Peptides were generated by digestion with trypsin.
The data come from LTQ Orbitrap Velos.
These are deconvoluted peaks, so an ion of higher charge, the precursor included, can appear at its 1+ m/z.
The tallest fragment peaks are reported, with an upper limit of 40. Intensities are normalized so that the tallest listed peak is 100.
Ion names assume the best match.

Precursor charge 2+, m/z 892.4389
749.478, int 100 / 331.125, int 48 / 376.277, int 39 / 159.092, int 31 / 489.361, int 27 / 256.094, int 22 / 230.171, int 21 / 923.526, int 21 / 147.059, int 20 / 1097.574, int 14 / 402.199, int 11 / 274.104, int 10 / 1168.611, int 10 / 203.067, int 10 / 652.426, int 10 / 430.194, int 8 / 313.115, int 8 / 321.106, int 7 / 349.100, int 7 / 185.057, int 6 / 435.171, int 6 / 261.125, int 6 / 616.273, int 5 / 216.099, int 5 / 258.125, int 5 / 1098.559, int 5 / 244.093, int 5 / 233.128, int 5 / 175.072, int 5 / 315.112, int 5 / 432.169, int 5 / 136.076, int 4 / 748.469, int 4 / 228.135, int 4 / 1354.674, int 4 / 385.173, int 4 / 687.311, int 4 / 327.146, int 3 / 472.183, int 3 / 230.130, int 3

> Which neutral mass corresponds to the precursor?
1782.863 Da, the result of (m/z minus 1.00728) times 2.

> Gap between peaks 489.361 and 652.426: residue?
The separation is 163.065, consistent with tyrosine (Y) at residue mass 163.063.

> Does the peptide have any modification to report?
Yes. Modification(s): propionamide on C8, propionamide on C9 and a TMT 6/10/11-plex tag on K13.

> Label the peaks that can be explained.
y1 at 376.277 | y2 at 489.361 | y3 at 652.426 | y4 at 749.478 | y5 at 923.526 | y6 at 1097.574 | y7 at 1168.611 | b2 at 203.067 | b3 at 274.104 | b4 at 331.125 | b5 at 430.194 | b6 at 616.273 | b7 at 687.311 | b2-H2O at 185.057 | b3-H2O at 256.094 | b4-H2O at 313.115 | a2 at 175.072 | a5 at 402.199 | internal SAG at 216.099 | internal AGV at 228.135 | internal WA-CO at 230.130 | internal PY-CO at 233.128 | internal WA at 258.125 | internal PY at 261.125 | internal C(+71.04)C(+71.04)-CO at 321.106 | internal C(+71.04)C(+71.04) at 349.100 | internal WAC(+71.04) at 432.169 | internal C(+71.04)PY at 435.171 | immonium Y at 136.076 | immonium W at 159.092 | tag ion at 230.171

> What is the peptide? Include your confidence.
DSAGVWAC(+71.04)C(+71.04)PYLK(+229.16), 0.99

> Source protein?
Progranulin (Grn, P28798), residues 532 to 544.

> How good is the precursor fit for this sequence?
The computed m/z is 892.4391; the error is therefore -0.2 ppm.